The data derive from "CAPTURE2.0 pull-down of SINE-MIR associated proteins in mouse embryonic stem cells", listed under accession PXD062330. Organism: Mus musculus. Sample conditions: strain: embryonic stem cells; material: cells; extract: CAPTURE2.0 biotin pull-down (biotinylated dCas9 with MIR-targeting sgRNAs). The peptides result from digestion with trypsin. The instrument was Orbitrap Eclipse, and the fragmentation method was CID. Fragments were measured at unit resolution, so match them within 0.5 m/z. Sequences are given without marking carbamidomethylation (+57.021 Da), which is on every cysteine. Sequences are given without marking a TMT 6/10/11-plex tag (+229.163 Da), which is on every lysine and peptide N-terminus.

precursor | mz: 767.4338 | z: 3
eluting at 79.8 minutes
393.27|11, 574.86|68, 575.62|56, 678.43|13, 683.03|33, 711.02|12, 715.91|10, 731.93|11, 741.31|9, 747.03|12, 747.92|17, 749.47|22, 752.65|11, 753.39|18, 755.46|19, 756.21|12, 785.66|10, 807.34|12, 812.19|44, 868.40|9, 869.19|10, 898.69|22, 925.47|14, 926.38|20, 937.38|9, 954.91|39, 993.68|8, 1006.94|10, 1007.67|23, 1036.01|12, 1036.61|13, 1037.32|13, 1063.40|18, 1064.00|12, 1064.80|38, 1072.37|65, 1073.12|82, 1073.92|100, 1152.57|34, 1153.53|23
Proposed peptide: YLTAEETDKIINYLR, probability 0.99
Formula: C99[13C]8H172N22[15N]2O31
Calculated monoisotopic mass: 2299.2829 Da
Order not fixed by the main ion series: L2-E5, T7-D8
Peak annotations: 574.86 is y7 2+; 812.19 is y11 2+ or b10 2+; 954.91 is y14 2+; 1152.57 is b8; 683.03 is y9 2+; 1153.53 is b8 iso1; 755.46 is b9 2+; 747.92 is y10 2+; 925.47 is b12 2+; 678.43 is y5 or b4; 1064.00 is b14 2+; 807.34 is b5; 393.27 is b1; 1006.94 is b13 2+; 868.40 is b11 2+